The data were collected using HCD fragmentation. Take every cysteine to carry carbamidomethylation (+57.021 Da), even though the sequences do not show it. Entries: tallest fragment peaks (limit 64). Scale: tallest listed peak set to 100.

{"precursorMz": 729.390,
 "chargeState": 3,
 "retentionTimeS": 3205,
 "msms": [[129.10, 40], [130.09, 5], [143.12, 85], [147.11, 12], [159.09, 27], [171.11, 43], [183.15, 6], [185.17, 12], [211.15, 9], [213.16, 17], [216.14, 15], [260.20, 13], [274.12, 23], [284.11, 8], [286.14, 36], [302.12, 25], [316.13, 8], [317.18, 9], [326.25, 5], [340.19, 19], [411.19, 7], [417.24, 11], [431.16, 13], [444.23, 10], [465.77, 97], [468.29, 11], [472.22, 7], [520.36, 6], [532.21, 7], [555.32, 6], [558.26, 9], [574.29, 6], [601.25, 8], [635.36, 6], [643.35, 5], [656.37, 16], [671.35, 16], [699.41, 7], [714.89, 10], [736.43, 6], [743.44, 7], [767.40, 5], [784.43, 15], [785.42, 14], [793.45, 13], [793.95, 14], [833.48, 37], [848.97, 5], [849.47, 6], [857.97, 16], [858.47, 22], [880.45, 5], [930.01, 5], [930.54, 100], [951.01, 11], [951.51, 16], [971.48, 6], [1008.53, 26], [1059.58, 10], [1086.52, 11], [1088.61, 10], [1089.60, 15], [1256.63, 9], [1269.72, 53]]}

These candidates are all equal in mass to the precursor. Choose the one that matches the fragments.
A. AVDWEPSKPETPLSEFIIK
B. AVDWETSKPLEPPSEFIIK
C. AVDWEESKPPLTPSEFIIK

B, that is, AVDWETSKPLEPPSEFIIK. Ion matches (b and y): 11 for A, 20 for B and 13 for C.

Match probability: 99%
Peaks accounted for:
* 930.54 = y8+
* 465.77 = y8++
* 143.12 = a2+
* 1269.72 = y11+
* 171.11 = b2+
* 129.10 = y1-H2O+
* 833.48 = y7+
* 286.14 = b3+
* 159.09 = imm(W)
* 1008.53 = y17++
* 302.12 = int(DW)
* 274.12 = int(DW-CO)
* 858.47 = y15++ isotope
* 340.19 = int(PLE)
* 951.51 = y16++ isotope
* 671.35 = int(PPSEFI)
* 857.97 = y15++
* 216.14 = int(SK)
* 793.95 = y14++ isotope
* 431.16 = int(DWE)
* 793.45 = y14++
* 260.20 = y2+
* 147.11 = y1+
* 951.01 = y16++
* 417.24 = y7++
* 468.29 = int(KPLE)
* 444.23 = a4+
* 1059.58 = y9+
* 211.15 = int(PL)
* 317.18 = int(TSK)
* 1256.63 = b11+
* 316.13 = int(WE)
* 411.19 = int(EPPS)
* 532.21 = int(DWET)
* 472.22 = b4+
* 699.41 = y12++
* 849.47 = y15-H2O++ isotope
* 635.36 = y11++
* 574.29 = int(PSEFI)
* 183.15 = int(PL-CO)
* 520.36 = y4+
* 736.43 = y6+
* 848.97 = y15-H2O++
* 130.09 = y1-NH3+